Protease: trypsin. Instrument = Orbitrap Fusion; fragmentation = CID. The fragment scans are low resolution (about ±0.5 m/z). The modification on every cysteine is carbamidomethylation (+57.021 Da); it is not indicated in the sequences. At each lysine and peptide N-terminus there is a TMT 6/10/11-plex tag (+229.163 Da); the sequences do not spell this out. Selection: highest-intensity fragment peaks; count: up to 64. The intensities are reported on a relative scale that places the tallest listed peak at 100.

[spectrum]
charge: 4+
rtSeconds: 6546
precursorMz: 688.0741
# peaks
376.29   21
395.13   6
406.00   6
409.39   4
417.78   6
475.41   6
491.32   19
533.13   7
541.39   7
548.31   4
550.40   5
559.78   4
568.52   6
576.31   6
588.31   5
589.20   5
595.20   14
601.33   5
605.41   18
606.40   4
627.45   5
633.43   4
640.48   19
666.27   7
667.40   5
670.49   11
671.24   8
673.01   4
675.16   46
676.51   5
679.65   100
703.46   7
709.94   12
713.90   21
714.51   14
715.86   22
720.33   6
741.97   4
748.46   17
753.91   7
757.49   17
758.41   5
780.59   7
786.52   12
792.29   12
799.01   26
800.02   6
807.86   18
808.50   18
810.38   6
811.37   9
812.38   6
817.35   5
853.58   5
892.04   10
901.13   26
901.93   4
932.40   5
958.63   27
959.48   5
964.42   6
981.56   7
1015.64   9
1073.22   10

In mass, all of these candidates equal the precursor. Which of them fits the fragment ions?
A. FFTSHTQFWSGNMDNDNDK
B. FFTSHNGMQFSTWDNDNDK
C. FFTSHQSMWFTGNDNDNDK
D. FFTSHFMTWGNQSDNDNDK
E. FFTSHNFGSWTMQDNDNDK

FFTSHNGMQFSTWDNDNDK, labeled B.

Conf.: 0.99
Annotated peaks: 958.63 (b14^2+) | 799.01 (b12-H2O^2+) | 901.13 (b13^2+) | 376.29 (y1) | 713.90 (b10^2+) | 491.32 (y2) | 640.48 (b9^2+) | 807.86 (b12^2+) | 605.41 (y3) | 748.46 (b11-H2O^2+) | 757.49 (b11^2+) | 892.04 (b13-H2O^2+) | 1073.22 (b16^2+) | 1015.64 (b15^2+) | 720.33 (y4) | 606.40 (y3 M+1)